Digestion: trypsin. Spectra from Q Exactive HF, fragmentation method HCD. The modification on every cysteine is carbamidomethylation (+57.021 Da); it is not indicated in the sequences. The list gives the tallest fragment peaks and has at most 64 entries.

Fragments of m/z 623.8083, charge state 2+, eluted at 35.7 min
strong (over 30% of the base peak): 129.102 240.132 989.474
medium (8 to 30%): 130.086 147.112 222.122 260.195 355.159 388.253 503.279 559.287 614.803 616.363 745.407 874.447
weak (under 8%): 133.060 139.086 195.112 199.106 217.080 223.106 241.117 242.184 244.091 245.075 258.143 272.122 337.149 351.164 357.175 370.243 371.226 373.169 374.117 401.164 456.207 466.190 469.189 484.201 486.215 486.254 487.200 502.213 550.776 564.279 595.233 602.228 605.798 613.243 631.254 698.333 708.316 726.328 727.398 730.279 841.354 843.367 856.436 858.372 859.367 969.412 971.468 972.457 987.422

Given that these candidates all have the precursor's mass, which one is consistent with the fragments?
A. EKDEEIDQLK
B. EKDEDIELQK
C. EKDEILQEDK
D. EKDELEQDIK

Candidate A: EKDEEIDQLK. Matched fragment ions of the b and y series: 15 for A, 11 for B, 9 for C and 11 for D.

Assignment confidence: near certain, 99%
Assignments: 147.112 (y1 +K) | 260.195 (y2 +L) | 388.253 (y3 +Q) | 503.279 (y4 +D) | 616.363 (y5 +I) | 745.407 (y6 +E) | 874.447 (y7 +E) | 989.474 (y8 +D) | 559.287 (y9++ +K) | 258.143 (b2 +EK) | 373.169 (b3 +D) | 502.213 (b4 +E) | 631.254 (b5 +E) | 859.367 (b7 +ID) | 987.422 (b8 +Q) | 129.102 (y1-H2O) | 130.086 (y1-NH3) | 242.184 (y2-H2O) | 370.243 (y3-H2O) | 371.226 (y3-NH3) | 486.254 (y4-NH3) | 727.398 (y6-H2O) | 856.436 (y7-H2O) | 971.468 (y8-H2O) | 550.776 (y9-NH3++) | 240.132 (b2-H2O) | 241.117 (b2-NH3) | 355.159 (b3-H2O) | 484.201 (b4-H2O) | 613.243 (b5-H2O) | 726.328 (b6-H2O) | 841.354 (b7-H2O) | 969.412 (b8-H2O) | 614.803 (precursor-H2O++) | 217.080 (int DE-CO) | 244.091 (int DQ) | 245.075 (int DE) | 357.175 (int IDQ) | 374.117 (int DEE) | 486.215 (int EIDQ) | 487.200 (int DEEI)